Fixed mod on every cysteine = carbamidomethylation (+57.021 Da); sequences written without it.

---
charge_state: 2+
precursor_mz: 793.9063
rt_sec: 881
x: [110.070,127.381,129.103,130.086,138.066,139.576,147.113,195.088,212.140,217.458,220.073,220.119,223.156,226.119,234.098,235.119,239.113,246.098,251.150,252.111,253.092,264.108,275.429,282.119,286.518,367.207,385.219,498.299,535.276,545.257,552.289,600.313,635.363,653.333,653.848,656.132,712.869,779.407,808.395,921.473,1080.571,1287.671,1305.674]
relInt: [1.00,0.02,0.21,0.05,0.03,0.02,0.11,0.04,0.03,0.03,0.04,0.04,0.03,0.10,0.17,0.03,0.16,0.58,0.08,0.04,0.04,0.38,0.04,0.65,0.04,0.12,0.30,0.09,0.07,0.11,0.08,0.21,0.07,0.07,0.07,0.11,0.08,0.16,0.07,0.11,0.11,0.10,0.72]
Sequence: GSHPQTTVGSHLHTK
Certainty: 99%
Molecular formula: C67H107N23O22 | Precursor mass error: +1.2 ppm | Cleavages seen: 7 of 14 | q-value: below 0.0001 | Protein match: Putative growth factor receptor-bound protein (G4VQT2) | Measured neutral mass: 1585.798 Da | Order taken from the database: G1-H3, P4-Q5, T6-V8, G9-S10, H13-T14
Fragment matches:
ion	m/z
imm(H)	110.070
y1-18	129.103
y1-17	130.086
y1	147.113
int(HL-28)	223.156
int(PQ)	226.119
int(HP)	235.119
int(HT)	239.113
int(HL)	251.150
b3-18	264.108
b3	282.119
y3-18	367.207
y3	385.219
y4	498.299
b11^2	545.257
y5	635.363
y13-18^2	712.869
y7	779.407
b8	808.395
y10	1080.571
y12-18	1287.671
y12	1305.674

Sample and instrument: Sample origin: Schistosoma mansoni. Sample conditions: material: male posterior third (back end); time: adult, 45 days after mouse infection; sex: male. The protein sample was treated with trypsin for digestion.